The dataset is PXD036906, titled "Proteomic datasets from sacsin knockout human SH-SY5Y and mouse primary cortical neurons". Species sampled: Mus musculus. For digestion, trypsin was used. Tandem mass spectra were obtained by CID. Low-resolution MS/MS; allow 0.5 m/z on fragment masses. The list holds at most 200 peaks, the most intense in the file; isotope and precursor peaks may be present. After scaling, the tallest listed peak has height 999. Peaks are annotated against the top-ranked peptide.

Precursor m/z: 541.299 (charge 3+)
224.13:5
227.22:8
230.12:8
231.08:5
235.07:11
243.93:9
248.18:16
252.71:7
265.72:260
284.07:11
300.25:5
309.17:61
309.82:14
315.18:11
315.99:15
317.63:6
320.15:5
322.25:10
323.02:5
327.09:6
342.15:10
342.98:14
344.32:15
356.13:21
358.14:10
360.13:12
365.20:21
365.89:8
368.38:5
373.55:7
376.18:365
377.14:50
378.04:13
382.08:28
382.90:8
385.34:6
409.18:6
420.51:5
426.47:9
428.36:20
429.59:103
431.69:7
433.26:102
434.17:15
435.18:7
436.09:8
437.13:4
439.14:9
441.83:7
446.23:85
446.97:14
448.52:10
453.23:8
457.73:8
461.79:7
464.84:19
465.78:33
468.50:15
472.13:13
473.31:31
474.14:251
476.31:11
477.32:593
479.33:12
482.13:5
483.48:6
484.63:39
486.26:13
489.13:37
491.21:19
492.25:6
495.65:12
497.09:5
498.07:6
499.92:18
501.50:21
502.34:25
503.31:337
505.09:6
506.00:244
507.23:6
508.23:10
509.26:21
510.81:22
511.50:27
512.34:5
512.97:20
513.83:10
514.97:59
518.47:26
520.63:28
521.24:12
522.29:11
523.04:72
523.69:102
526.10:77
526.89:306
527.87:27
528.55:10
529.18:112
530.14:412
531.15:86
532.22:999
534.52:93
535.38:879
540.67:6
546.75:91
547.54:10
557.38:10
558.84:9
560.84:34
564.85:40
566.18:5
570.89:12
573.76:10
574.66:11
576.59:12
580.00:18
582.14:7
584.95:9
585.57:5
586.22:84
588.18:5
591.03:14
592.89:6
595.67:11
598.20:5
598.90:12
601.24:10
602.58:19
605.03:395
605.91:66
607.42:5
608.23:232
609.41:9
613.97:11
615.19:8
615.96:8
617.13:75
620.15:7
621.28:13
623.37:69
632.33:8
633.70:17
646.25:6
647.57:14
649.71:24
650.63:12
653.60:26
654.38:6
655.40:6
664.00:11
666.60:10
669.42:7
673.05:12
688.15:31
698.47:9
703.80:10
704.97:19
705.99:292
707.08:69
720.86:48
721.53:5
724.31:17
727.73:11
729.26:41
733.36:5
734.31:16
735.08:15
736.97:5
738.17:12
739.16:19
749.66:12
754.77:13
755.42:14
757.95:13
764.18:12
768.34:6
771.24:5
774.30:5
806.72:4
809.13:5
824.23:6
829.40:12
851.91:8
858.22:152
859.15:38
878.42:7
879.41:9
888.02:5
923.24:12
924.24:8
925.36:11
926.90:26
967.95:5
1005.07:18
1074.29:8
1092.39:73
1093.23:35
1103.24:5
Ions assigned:
m/z 376.18: y1+ +K[TMT6plex]
m/z 433.26: y2+ +G
m/z 530.14: y3+ +P
m/z 265.72: y3++
m/z 617.13: y4+ +S
m/z 605.03: y9++
m/z 529.18: b3+ +[TMT6plex]-SPD
m/z 729.26: b5+ +SL
m/z 365.20: b5++
m/z 858.22: b6+ +E
m/z 429.59: b6++
m/z 503.31: b7++ +F
m/z 1092.39: b8+ +S
m/z 546.75: b8++
m/z 586.22: b9-H2O++
m/z 535.38: prec-H2O+++
m/z 377.14: y1+ M+1
m/z 434.17: y2+ M+1
m/z 531.15: y3+ M+1
m/z 859.15: b6+ M+1
m/z 1093.23: b8+ M+1
Best hit: [TMT6plex]-SPDSLEFSPGK[TMT6plex]
Chance of being right: 0.99
Share of listed intensity explained: 40%
Cleavages seen: 8 of 10
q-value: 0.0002
Neutral mass: 1620.875 Da